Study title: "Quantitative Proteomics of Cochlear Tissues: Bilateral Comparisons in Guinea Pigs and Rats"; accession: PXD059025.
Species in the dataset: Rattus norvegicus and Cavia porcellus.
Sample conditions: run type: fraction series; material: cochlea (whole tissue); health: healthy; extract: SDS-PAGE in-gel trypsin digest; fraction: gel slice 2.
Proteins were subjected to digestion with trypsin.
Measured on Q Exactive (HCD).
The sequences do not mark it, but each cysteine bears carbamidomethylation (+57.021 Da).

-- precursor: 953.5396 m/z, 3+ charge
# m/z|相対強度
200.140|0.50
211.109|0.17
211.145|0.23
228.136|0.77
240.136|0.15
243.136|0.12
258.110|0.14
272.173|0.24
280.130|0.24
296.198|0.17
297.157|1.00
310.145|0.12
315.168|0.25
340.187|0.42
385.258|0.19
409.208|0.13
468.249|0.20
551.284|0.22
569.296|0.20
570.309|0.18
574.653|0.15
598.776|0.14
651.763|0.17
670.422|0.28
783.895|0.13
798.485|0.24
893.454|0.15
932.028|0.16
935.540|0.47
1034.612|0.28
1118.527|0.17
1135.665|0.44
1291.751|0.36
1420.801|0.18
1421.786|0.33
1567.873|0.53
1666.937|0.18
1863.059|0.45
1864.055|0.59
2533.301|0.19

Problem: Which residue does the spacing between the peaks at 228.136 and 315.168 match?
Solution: Between the peaks lies a gap of 87.032, matching serine (S), for which the residue mass is 87.032.

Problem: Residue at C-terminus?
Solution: R, arginine.

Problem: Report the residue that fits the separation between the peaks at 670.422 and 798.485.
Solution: The spacing comes out at 128.063. That corresponds to glutamine (Q), residue mass 128.059.

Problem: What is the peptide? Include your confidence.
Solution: {"NLSLPLEQTPVVFEGVTVHQATILPR": "99%"}

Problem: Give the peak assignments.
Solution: 297.157 = b(3)-H2O, 228.136 = b(2), 1864.055 = y(17) iso1, 1567.873 = y(14), 200.140 = a(2), 935.540 = y(8), 1863.059 = y(17), 1135.665 = y(10), 340.187 = internal-PLE, 1421.786 = b(13)-NH3, 670.422 = y(6), 1034.612 = y(9), 315.168 = b(3), 272.173 = y(2), 798.485 = y(7), 211.145 = internal-LP, 569.296 = internal-PLEQT, 468.249 = internal-PLEQ, 385.258 = y(3), 1420.801 = y(13), 1666.937 = y(15), 211.109 = b(2)-NH3, 296.198 = internal-PVV, 932.028 = y(17) 2+, 258.110 = internal-EQ, 243.136 = internal-LE

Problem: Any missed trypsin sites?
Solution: Zero missed sites.

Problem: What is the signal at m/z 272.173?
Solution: Ion: y(2). m/z: 272.173. Corresponds to the last 2 residues (PR), charge 1+.

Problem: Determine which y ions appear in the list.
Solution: y2, y3, y6, y7, y8, y9, y10, y13, y14, y15 and y17.

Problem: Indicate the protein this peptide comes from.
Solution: Fatty acid synthase (FASN, H0UY83, Cavia porcellus), residues 890 to 915.